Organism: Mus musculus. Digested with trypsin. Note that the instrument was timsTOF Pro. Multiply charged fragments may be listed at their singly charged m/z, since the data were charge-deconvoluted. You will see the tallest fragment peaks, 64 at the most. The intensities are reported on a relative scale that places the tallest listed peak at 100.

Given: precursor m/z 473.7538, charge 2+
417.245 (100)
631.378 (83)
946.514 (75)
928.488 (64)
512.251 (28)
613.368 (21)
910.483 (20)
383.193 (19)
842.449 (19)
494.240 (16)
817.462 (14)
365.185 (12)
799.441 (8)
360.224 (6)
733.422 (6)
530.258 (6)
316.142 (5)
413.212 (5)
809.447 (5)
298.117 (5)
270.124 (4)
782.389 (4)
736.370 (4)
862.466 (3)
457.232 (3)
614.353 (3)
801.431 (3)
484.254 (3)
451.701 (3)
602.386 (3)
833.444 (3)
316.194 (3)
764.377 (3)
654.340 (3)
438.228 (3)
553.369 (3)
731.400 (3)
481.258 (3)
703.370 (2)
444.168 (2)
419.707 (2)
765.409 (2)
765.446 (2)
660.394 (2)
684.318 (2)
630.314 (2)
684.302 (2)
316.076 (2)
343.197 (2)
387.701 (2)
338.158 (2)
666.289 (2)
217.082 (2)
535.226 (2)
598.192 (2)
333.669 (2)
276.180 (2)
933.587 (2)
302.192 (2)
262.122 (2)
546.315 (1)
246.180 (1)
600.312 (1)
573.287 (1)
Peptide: EWK(hib)GNVK [0.90]
Formula: C43H67N11O13
Calculated mass: 945.4920 Da
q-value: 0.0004
Taxon: Mus musculus
Measured neutral mass: 945.493 Da
Peak labels: 246.18 = y(2) | 298.12 = b(2)-H2O | 316.19 = y(5) 2+ | 343.20 = y(3)-NH3 | 360.22 = y(3) | 417.25 = y(4) | 512.25 = b(3)-H2O | 530.26 = b(3) | 614.35 = y(5)-NH3 | 631.38 = y(5) | 684.30 = b(5)-NH3 | 782.39 = b(6)-H2O | 817.46 = y(6)